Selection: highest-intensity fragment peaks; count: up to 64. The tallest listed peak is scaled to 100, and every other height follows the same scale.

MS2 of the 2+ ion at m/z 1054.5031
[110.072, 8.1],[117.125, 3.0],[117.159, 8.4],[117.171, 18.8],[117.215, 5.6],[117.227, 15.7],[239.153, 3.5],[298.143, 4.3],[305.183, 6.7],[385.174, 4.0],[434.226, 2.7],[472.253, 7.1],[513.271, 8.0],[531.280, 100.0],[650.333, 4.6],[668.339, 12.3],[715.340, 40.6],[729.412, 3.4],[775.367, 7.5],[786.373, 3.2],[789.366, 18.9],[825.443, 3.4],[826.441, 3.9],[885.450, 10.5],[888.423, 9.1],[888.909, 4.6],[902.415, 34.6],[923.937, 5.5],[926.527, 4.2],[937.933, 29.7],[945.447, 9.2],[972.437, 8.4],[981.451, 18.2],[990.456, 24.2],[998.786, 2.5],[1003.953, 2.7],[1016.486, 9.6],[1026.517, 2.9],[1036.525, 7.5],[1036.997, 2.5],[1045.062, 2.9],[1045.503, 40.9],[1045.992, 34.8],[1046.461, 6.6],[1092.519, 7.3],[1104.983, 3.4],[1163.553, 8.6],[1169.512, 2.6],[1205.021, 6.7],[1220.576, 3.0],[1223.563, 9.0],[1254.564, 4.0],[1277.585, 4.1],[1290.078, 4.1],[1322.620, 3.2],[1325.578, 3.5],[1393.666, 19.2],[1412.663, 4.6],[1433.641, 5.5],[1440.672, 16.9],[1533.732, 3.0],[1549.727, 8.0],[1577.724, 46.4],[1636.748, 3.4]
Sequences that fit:
* VRSEGADAVMFGGYHPEASK (0.99)
Molecular formula: C91H138N26O30S
Monoisotopic mass: 2106.9793 Da
Precursor error: +5.9 ppm
Matched intensity: 76%
Backbone bonds with an ion: 13 of 19
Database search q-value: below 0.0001
Source protein: High-affinity branched chain amino acid ABC transporter, periplasmic branched chain amino acid-binding protein (DVU_0547, Q72EN0)
Species: Nitratidesulfovibrio vulgaris
Precursor neutral mass: 2106.992 Da
Residues whose order the peaks leave open: V1-E4, G5-D7, G13-Y14
Annotation: y5 = 531.280, b15 = 1577.724, parent-18^2 = 1045.503, b7 = 715.340, parent-17^2 = 1045.992, b17^2 = 902.415, b18^2 = 937.933, y13 = 1393.666, b15^2 = 789.366, b19^2 = 981.451, b14 = 1440.672, y6 = 668.339, b9 = 885.450, b10 = 1016.486, y9 = 945.447, y8 = 888.423, y11 = 1223.563, b11 = 1163.553, b19-18^2 = 972.437, immonium H = 110.072, y5-18 = 513.271, a15 = 1549.727, y10 = 1092.519, b4 = 472.253, y3 = 305.183, y6-18 = 650.333, a14 = 1412.663, internal PEA = 298.143, internal PEAS = 385.174, b2-17 = 239.153, y16 = 1636.748, b8 = 786.373, y12 = 1322.620, b12 = 1220.576, y4 = 434.226

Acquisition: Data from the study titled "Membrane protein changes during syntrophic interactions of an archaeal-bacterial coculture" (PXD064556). The study covers Nitratidesulfovibrio vulgaris str. Hildenborough and Methanococcus maripaludis S2. Cleavage enzyme: trypsin. Fragmentation: HCD; instrument: Orbitrap Exploris 480.